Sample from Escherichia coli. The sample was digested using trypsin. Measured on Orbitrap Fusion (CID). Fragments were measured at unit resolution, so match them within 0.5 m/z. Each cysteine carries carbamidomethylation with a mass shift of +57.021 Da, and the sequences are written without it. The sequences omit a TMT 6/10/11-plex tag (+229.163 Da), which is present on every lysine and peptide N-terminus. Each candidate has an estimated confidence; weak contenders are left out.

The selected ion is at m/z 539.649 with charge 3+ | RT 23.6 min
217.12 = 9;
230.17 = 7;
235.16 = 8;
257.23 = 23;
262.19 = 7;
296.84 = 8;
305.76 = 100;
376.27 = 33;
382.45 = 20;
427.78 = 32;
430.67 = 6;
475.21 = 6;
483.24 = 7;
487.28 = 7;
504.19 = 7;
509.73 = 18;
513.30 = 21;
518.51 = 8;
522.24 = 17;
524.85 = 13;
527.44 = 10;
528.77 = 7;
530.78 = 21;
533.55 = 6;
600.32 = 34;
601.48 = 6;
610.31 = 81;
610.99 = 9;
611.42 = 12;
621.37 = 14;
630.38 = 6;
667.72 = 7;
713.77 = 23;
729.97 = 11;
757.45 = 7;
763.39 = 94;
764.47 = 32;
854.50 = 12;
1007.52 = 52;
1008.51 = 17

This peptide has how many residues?
Length: 9 residues.

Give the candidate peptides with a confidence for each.
EQLYPFPHK
Confidence in the match: near certain, 99%

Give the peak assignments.
376.27 (y1 +K); 513.30 (y2 +H); 257.23 (y2++); 610.31 (y3 +P); 305.76 (y3++); 757.45 (y4 +F); 854.50 (y5 +P); 427.78 (y5++); 509.73 (y6++ +Y); 487.28 (b2 +EQ); 600.32 (b3 +L); 763.39 (b4 +Y); 382.45 (b4++); 430.67 (b5++ +P); 1007.52 (b6 +F); 504.19 (b6++); 621.37 (b8++ +PH); 601.48 (b3 M+1); 764.47 (b4 M+1); 1008.51 (b6 M+1)

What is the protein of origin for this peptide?
2-oxoglutarate dehydrogenase E1 component (sucA, P0AFG5), residues 846 to 854.